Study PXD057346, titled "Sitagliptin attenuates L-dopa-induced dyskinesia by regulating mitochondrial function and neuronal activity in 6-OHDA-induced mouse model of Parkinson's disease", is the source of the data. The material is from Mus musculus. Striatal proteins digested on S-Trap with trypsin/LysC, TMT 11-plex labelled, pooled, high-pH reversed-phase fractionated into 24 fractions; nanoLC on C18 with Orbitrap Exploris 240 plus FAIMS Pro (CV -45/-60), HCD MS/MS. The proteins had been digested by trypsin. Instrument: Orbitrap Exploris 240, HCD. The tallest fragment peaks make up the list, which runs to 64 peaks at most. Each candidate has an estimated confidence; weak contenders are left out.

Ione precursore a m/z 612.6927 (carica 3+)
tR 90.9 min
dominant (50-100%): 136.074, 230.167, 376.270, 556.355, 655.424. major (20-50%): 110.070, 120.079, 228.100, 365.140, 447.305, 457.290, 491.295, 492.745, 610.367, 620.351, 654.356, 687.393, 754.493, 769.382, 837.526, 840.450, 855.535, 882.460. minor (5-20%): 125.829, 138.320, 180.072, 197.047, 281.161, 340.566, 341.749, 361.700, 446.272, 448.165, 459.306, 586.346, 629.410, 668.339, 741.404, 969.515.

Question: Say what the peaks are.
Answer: 376.270 (y1 +K[+229.1629]); 491.295 (y2 +D); 654.356 (y3 +Y); 769.382 (y4 +D); 882.460 (y5 +L); 457.290 (b2 +[+229.1629]-VQ); 556.355 (b3 +V); 655.424 (b4 +V); 754.493 (b5 +V); 855.535 (b6 +T); 837.526 (b6-18); 136.074 (imm Y); 230.167 (cleaved tag)

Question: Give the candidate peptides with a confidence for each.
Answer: [+229.1629]-VQVVVTVLDYDK[+229.1629] - secure

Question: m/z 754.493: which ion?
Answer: The identity of the m/z 754.493 peak is b5: the first 5 residues (VQVVV), charge 1+.

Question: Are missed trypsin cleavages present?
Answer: Count: 0.

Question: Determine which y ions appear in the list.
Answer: y1, y2, y3, y4 and y5.